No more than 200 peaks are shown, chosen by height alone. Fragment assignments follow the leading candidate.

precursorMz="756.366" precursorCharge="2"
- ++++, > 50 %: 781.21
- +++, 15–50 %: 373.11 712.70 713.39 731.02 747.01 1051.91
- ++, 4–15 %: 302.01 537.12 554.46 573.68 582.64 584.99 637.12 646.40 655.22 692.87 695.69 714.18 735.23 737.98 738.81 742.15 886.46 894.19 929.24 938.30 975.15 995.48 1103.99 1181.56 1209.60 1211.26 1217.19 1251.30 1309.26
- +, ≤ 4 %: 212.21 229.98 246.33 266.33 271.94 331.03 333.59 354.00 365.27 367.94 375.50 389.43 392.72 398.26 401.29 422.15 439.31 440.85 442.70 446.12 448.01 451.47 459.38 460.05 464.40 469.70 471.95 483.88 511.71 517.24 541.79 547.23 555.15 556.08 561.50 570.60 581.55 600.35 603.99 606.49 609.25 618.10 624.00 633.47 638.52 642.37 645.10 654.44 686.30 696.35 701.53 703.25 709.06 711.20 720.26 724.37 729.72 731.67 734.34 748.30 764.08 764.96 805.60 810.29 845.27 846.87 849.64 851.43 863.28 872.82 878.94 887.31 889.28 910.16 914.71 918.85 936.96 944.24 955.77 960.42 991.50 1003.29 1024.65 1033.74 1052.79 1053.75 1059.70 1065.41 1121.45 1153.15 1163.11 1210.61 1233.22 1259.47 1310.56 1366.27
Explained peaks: y4 at 537.12; y6 at 781.21; y7 at 894.19; y11 at 1309.26; y11 2+ at 655.22; b4 at 460.05; b6 at 618.10; b7 at 731.02; b9 at 975.15; b11 at 1251.30; y3-NH3 at 373.11; y6-NH3 at 764.08; y11-H2O 2+ at 646.40; precursor-H2O 2+ at 747.01
Proposed peptides:
1. AMQEGTIPFFENK (confidence 99%)
PTMs: none | Molecular formula: C68H102N16O21S | Calculated mass: 1510.7126 Da | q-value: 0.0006 | From protein: Uncharacterized protein (C8U37_102147, A0A2T5IQE3) | Protein positions: 167-179 | Organism: Trichococcus patagoniensis | Residues whose order the peaks leave open: A1-M2, Q3-E4, G5-T6, P8-F9, F10-E11, N12-K13

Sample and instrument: Sample from Trichococcus patagoniensis. Conditions of this sample: strain: DSM 18806T; material: cells; treatment: growth at 0 °C; extract: French press lysate, in-gel tryptic digest; fraction: gel slice c. Digestion of the proteins employed trypsin. Recorded with CID fragmentation (instrument: LTQ Orbitrap). Fragment tolerance: 0.5 m/z.